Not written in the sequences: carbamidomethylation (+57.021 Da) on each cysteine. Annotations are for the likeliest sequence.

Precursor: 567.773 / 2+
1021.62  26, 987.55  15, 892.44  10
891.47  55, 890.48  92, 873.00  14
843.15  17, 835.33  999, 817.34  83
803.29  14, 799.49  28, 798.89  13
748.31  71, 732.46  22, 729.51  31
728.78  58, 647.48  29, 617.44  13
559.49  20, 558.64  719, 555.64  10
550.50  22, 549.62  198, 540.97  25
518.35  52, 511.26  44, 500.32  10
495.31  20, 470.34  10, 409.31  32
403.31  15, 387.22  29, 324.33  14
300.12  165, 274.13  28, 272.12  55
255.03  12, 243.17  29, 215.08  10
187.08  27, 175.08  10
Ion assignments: y2 = 274.13; y4 = 518.35; y5 = 647.48; y6 = 748.31; y7 = 835.33; y8 = 1021.62; y8^2 = 511.26; b2 = 300.12; b3 = 387.22; b6 = 732.46; y7-H2O = 817.34; y7-H2O^2 = 409.31; a2 = 272.12; p-H2O^2 = 558.64
First choice: IWSTEDEVR
Confidence in the match: firm
Formula: C49H75N13O18
Calculated mass: 1133.5353 Da
Intensity explained: 75%
Backbone bonds with an ion: 7 of 8
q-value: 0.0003
Protein match: Os02g0771200 protein (Os02g0771200, Q6ZHH2)
Protein positions: 138-146
Species: Oryza sativa
Observed mass: 1133.531 Da
Residues the ladder does not order: V8-R9

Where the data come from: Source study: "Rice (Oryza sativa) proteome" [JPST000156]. The sample was taken from Oryza sativa. Recorded for this sample: material: undifferentiated cultured cells; extract: tryptic digest; fraction: IEF fraction 1. Proteins were proteolysed with trypsin. The instrument used was LTQ Orbitrap. MS2 resolution: low (0.5 m/z tolerance).